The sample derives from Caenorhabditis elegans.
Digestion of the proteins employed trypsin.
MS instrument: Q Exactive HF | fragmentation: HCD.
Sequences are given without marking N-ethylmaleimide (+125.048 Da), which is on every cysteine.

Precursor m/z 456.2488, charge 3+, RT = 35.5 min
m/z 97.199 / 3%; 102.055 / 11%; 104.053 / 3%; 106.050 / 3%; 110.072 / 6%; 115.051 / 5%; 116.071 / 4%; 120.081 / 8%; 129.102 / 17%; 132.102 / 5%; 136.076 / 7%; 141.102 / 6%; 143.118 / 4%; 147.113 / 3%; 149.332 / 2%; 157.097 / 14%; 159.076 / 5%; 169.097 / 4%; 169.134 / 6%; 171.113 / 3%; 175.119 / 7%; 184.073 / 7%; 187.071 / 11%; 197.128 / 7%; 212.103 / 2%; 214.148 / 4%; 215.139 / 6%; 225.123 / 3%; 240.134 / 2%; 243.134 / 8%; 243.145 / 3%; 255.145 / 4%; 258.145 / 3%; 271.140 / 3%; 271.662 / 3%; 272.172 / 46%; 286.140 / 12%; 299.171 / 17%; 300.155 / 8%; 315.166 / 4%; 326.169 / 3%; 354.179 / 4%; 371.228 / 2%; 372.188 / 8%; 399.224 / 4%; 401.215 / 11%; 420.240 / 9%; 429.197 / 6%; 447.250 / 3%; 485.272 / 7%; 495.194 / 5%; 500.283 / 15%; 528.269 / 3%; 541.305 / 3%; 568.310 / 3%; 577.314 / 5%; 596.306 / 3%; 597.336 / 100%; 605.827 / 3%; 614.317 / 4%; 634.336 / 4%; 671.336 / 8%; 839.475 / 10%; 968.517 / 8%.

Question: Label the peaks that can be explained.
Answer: 175.119 y(1), 272.172 y(2), 401.215 y(3), 500.283 y(4), 597.336 y(5), 299.171 y(5)^2, 839.475 y(6), 420.240 y(6)^2, 968.517 y(7), 541.305 y(8)^2, 605.827 y(9)^2, 634.336 y(10)^2, 157.097 b(2), 286.140 b(3), 399.224 b(4), 528.269 b(5), 255.145 y(2)-17, 129.102 a(2), 258.145 a(3), 371.228 a(4), 159.076 internal GE-28, 169.134 internal PV-28, 187.071 internal GE, 197.128 internal PV, 215.139 internal EL-28, 225.123 internal EL-18, 243.134 internal EL, 300.155 internal GEL, 326.169 internal PVE, 354.179 internal EK[GG]-18, 372.188 internal EK[GG], 429.197 internal GELE, 485.272 internal LEK[GG], 568.310 internal EK[GG]PV, 614.317 internal ELEK[GG], 102.055 imm E

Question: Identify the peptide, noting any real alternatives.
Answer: VGELEK[GG]PVEPR 0.99

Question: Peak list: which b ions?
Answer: b2, b3, b4 and b5.